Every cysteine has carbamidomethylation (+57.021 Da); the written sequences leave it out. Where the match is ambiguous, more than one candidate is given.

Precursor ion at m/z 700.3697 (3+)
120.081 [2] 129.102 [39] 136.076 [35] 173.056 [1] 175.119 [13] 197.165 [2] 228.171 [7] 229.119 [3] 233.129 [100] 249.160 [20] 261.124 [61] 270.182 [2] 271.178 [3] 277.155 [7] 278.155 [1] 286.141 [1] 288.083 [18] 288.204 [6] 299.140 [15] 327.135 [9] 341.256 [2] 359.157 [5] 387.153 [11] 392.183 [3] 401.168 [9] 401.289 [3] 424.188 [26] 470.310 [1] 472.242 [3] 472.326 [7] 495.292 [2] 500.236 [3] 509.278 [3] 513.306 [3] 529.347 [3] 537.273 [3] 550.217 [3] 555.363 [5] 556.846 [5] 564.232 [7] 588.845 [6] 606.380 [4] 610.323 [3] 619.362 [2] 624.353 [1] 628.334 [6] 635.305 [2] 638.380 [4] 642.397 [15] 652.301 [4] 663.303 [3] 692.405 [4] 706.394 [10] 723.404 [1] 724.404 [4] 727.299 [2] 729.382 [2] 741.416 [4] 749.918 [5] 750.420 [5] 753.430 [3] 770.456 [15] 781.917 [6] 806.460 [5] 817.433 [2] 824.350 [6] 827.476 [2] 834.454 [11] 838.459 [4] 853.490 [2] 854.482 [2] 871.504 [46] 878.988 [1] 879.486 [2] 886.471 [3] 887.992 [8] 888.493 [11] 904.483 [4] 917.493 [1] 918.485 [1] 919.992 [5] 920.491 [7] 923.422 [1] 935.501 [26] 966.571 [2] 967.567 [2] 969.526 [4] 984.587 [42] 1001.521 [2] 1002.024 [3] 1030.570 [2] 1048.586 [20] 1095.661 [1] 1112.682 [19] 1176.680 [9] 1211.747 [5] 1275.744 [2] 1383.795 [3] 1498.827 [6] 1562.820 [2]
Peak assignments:
m/z 175.119: y1 +R
m/z 288.204: y2 +I
m/z 401.289: y3 +I
m/z 472.326: y4 +A
m/z 619.362: y5 +M[Oxidation]
m/z 706.394: y6 +S
m/z 834.454: y7 +Q
m/z 935.501: y8 +T
m/z 1048.586: y9 +L
m/z 1176.680: y10 +K
m/z 588.845: y10(2+)
m/z 1275.744: y11 +V
m/z 638.380: y11(2+)
m/z 724.404: y13(2+) +GD
m/z 1562.820: y14 +D
m/z 781.917: y14(2+)
m/z 838.459: y15(2+) +I
m/z 919.992: y16(2+) +Y
m/z 1001.521: y17(2+) +Y
m/z 261.124: b2 +PY
m/z 424.188: b3 +Y
m/z 537.273: b4 +I
m/z 652.301: b5 +D
m/z 824.350: b7 +GD
m/z 923.422: b8 +V
m/z 271.178: y2-NH3
m/z 555.363: y5-CH4SO
m/z 642.397: y6-CH4SO
m/z 770.456: y7-CH4SO
m/z 817.433: y7-NH3
m/z 871.504: y8-CH4SO
m/z 917.493: y8-H2O
m/z 984.587: y9-CH4SO
m/z 1030.570: y9-H2O
m/z 1112.682: y10-CH4SO
m/z 556.846: y10-CH4SO(2+)
m/z 1211.747: y11-CH4SO
m/z 606.380: y11-CH4SO(2+)
m/z 1383.795: y13-CH4SO
m/z 692.405: y13-CH4SO(2+)
m/z 1498.827: y14-CH4SO
m/z 749.918: y14-CH4SO(2+)
m/z 806.460: y15-CH4SO(2+)
m/z 887.992: y16-CH4SO(2+)
m/z 969.526: y17-CH4SO(2+)
m/z 233.129: a2
m/z 509.278: a4
m/z 173.056: int. DG
m/z 228.171: int. VK
m/z 229.119: int. ID
m/z 249.160: int. YI-CO
m/z 277.155: int. YI
m/z 286.141: int. IDG
m/z 288.083: int. DGD
m/z 299.140: int. YY-CO
m/z 327.135: int. YY
m/z 341.256: int. VKL
m/z 387.153: int. DGDV
m/z 392.183: int. YID
m/z 401.168: int. IDGD
m/z 136.076: imm(Y)
m/z 750.420: y14-CH4SO(2+) isotope
m/z 888.493: y16-CH4SO(2+) isotope
m/z 920.491: y16(2+) isotope
m/z 1002.024: y17(2+) isotope
Suggested sequence: PYYIDGDVKLTQSM[Oxidation]AIIR
Confidence: 0.99
Modified residues: oxidation on M14 | Molecular formula: C94H151N23O29S | Matched intensity: 85% | Backbone bonds with an ion: 16 of 17 | Protein: Glutathione S-transferase class-mu 26 kDa isozyme (P08515) | Residues: 56-73 | Precursor neutral mass: 2098.087 Da | Specificity: one end was not made by the enzyme

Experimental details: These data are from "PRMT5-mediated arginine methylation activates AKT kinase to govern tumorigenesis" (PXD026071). The sample comes from Homo sapiens. HA-AKT1 immunoprecipitated from transfected HEK293T cells, SDS-PAGE band excised, trypsin digested; EASY nLC 1200, C18 50 cm column, 180 min gradient; Orbitrap Fusion Lumos DDA with HCD; MaxQuant search. Recorded for this sample: strain: HEK293T; material: cells; genotype: HA-AKT1 overexpression; time: 48 h post transfection; extract: HA immunoprecipitation, AKT1 gel band. Digest: trypsin. Mass spectrometer Orbitrap Fusion Lumos, fragmentation HCD.